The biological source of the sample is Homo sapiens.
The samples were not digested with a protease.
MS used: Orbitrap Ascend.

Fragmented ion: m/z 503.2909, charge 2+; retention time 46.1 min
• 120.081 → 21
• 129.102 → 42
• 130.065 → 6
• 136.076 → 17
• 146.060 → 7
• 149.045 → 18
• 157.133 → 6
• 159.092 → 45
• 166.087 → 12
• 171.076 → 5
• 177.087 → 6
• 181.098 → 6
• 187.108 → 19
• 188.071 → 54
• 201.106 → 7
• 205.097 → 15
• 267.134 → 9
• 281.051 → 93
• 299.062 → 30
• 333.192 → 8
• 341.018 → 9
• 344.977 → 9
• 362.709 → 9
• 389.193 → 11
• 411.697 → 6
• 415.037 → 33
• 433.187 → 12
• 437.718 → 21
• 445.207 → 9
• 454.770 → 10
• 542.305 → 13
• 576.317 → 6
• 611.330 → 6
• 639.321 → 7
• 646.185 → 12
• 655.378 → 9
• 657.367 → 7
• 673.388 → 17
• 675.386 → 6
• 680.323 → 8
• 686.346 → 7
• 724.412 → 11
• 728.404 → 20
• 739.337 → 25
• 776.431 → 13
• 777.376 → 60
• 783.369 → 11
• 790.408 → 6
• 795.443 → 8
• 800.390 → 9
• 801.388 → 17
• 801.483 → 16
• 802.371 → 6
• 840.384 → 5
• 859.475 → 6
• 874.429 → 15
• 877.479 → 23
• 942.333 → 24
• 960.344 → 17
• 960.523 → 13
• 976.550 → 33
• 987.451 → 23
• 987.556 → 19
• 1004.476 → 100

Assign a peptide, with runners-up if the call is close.
#1 KTTVGSVKW | almost certain, 99%

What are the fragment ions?
y1 = 205.097, y2 = 333.192, y5 = 576.317, y6 = 675.386, y7 = 776.431, y8 = 877.479, b7 = 673.388, b8 = 801.483, y6-H2O = 657.367, y8-H2O = 859.475, b7-H2O = 655.378, imm(W) = 159.092

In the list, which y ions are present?
y1, y2, y5, y6, y7 and y8.

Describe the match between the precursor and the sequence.
m/z calculated: 503.2900. Resulting error: +1.8 ppm.

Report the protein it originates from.
AP-1 complex subunit mu-1 (AP1M1, Q9BXS5), residues 326 to 334.

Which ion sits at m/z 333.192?
What appears at m/z 333.192 is y2, namely the last 2 residues (KW), charge 1+.